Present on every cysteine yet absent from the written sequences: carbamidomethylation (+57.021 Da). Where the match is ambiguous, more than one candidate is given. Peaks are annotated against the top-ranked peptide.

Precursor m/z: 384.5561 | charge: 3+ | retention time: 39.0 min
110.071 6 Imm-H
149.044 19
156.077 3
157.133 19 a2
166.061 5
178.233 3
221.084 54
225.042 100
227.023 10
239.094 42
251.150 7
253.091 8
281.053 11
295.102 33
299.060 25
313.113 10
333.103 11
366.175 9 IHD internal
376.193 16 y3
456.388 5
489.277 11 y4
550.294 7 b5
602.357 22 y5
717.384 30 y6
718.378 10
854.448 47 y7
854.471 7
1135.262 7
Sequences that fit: {"AIIHDILNSR": "99%"}
Modifications: none; Chemical formula: C50H86N16O15; Theoretical neutral mass: 1150.6459 Da; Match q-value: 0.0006; Species: Drosophila melanogaster

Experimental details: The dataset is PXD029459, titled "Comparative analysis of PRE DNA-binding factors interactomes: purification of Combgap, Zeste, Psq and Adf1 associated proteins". Species: Drosophila melanogaster. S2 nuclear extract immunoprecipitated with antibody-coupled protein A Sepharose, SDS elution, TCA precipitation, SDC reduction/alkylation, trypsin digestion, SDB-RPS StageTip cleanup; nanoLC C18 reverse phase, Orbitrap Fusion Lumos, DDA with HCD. Conditions of this sample: strain: S2 cells; material: nuclear extract; extract: immunoprecipitation eluate. The enzyme used for digestion was trypsin. Acquisition was done on Orbitrap Fusion Lumos.